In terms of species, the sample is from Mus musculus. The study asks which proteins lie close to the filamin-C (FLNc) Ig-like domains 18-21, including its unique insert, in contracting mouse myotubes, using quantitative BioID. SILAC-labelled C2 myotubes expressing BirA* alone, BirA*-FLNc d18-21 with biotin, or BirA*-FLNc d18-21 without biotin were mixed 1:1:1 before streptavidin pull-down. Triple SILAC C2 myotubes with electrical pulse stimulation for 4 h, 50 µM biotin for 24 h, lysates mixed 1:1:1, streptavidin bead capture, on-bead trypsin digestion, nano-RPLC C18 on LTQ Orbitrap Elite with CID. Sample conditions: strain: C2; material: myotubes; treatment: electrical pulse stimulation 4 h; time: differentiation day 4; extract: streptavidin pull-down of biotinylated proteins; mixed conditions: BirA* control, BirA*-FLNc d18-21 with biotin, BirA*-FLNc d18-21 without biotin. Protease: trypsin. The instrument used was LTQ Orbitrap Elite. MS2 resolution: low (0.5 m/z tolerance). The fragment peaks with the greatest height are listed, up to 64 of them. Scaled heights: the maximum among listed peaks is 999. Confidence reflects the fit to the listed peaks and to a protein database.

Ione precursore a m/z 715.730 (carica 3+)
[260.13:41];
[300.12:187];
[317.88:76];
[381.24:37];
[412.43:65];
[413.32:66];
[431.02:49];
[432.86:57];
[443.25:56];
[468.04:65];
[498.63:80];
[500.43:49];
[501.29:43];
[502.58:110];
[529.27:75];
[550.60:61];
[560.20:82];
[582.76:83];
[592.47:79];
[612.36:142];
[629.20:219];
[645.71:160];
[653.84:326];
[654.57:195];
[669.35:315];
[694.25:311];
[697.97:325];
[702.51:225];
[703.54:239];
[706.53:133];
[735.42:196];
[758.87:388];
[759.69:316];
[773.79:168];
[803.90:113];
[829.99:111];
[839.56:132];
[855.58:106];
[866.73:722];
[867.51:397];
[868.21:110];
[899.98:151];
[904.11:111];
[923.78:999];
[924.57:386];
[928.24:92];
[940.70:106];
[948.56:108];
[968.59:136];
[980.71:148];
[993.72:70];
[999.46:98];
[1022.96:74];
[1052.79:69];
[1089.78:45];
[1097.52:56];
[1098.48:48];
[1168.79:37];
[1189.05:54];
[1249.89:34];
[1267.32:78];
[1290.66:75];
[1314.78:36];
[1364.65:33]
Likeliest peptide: YK(+8)ITDIIGK(+8)EEGLGAENLR(+10) (confident, 99%)
PTMs: a heavy SILAC label on K2, a heavy SILAC label on K9 and a heavy SILAC label on R19
Elemental formula: C75[13C]18H155N17[15N]8O31
Matched intensity: 45%
Matched peaks:
| m/z | ion |
|---|---|
| 412.43 | y3 |
| 612.36 | y5 |
| 669.35 | y6 |
| 839.56 | y8 |
| 968.59 | y9 |
| 1097.52 | y10 |
| 1290.66 | y12 |
| 702.51 | y13++ |
| 758.87 | y14++ |
| 866.73 | y16++ |
| 923.78 | y17++ |
| 300.12 | b2 |
| 413.32 | b3 |
| 629.20 | b5 |
| 855.58 | b7 |
| 653.84 | b11++ |
| 645.71 | y12++ or b11-NH3++ |
| 1098.48 | y10 M+1 |